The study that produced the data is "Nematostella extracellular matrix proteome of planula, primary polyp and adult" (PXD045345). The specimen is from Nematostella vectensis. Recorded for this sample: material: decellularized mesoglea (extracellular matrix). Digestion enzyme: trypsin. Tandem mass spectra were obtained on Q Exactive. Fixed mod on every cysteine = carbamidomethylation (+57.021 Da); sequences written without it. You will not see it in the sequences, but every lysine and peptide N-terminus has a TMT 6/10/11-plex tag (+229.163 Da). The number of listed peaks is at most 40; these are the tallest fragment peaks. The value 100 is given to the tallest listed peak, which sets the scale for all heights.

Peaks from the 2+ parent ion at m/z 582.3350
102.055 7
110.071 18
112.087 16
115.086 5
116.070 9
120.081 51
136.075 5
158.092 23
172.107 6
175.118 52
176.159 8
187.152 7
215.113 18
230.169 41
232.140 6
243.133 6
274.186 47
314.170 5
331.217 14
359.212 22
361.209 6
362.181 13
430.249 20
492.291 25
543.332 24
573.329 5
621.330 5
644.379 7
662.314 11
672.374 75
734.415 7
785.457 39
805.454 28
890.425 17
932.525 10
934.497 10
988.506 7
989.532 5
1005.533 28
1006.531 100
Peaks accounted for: 102.055 immonium E, 112.087 immonium R-NH3, 120.081 immonium F, 158.092 y(1)-NH3, 175.118 y(1), 215.113 y(2)-NH3, 230.169 intact tag, 232.140 y(2), 243.133 internal LE, 314.170 internal ALE, 331.217 a(1), 359.212 b(1), 362.181 y(3)-NH3, 430.249 b(2), 492.291 y(4), 543.332 b(3), 573.329 prec-H2O++, 621.330 y(5), 644.379 a(4), 672.374 b(4), 734.415 y(6), 785.457 b(5), 805.454 y(7), 932.525 b(6)
ID: EALELFGR, probability 0.99
Modified residues: only the fixed ones
Elemental formula: C50[13C]4H87N12[15N]O15
Cleavages seen: 7 of 7
Neutral mass: 1162.655 Da